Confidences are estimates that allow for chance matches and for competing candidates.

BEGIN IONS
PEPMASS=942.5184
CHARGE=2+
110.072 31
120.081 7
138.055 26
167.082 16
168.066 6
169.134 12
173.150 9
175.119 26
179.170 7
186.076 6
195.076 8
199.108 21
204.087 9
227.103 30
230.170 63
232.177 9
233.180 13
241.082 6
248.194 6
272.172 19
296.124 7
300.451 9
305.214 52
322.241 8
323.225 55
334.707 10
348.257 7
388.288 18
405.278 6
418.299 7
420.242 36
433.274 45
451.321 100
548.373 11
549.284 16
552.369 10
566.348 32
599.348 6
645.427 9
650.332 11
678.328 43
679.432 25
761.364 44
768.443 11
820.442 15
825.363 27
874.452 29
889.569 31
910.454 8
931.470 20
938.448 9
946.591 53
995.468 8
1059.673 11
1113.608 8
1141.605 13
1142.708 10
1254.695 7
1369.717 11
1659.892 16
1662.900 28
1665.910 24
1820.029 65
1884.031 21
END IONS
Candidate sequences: {"[TMTpro]-DEEM[Oxidation]IGPIIDK[TMTpro]": "very high"}
Mods: a TMTpro tag on the N-terminus, oxidation on M4 and a TMTpro tag on K11; Formula: C70[13C]14H140N14[15N]4O27S; Error: +0.8 ppm; Explained intensity: 47%; Backbone bonds with an ion: 9 of 10; From protein: Obg-like ATPase 1 (OLA1, Q9NTK5); Species: Homo sapiens; Observed mass: 1883.022 Da
Assigned peaks:
305.214	cleaved tag
420.242	b1
451.321	y1
549.284	b2
566.348	y2
650.332	a3
678.328	b3
679.432	y3
761.364	b4-64
825.363	b4
874.452	b5-64
889.569	y5
910.454	a5
931.470	b6-64
938.448	b5
946.591	y6
995.468	b6
1059.673	y7
1141.605	b8-64
1142.708	y8-64
1254.695	b9-64
1369.717	b10-64
1884.031	prec

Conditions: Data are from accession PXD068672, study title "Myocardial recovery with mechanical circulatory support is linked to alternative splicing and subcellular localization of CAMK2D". Sampled organism(s): Homo sapiens. The sample: material: left ventricular myocardium. Protease: trypsin. Measurements were performed with Q Exactive HF-X as the instrument. Charge deconvolution was applied to those fragments whose charge was readable.